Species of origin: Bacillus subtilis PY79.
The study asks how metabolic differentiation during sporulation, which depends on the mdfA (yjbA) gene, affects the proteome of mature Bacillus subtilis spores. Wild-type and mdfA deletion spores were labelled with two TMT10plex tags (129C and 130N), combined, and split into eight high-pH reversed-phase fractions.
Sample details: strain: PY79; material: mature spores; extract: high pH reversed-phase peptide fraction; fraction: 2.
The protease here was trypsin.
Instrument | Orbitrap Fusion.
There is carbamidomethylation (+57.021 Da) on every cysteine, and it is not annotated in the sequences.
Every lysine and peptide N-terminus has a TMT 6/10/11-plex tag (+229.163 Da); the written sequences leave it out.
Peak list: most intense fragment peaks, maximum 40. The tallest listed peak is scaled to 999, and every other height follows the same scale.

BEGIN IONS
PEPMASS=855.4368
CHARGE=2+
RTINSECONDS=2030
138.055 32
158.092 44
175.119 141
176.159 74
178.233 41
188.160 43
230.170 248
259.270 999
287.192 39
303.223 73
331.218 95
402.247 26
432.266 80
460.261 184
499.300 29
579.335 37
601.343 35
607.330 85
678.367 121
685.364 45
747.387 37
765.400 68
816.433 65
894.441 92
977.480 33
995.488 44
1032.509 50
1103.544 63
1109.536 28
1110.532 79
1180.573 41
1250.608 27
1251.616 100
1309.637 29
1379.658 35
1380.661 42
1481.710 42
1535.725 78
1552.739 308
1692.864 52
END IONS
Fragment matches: 175.12 = y1 | 402.25 = y3 | 601.34 = y5 | 816.43 = y7 | 1032.51 = y9 | 1103.54 = y10 | 1250.61 = y11 | 1379.66 = y12 | 331.22 = b1 | 460.26 = b2 | 607.33 = b3 | 678.37 = b4 | 765.40 = b5 | 894.44 = b6 | 995.49 = b7 | 1109.54 = b8 | 1180.57 = b9 | 158.09 = y1-NH3 | 747.39 = b5-H2O | 977.48 = b7-H2O | 303.22 = a1 | 432.27 = a2 | 579.34 = a3 | 230.17 = whole tag | 1380.66 = y12 isotope
Top candidate: TEFASETNAQQVR
Conf.: near certain
Also possible: -
Modified residues: only the fixed ones | Theoretical neutral mass: 1708.8583 Da | Error: +0.4 ppm | Matched intensity: 47% | Cleavages seen: 11 of 12 | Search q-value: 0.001 | Organism: Bacillus subtilis | Observed mass: 1708.859 Da | Stretches of unproven order: Q11-V12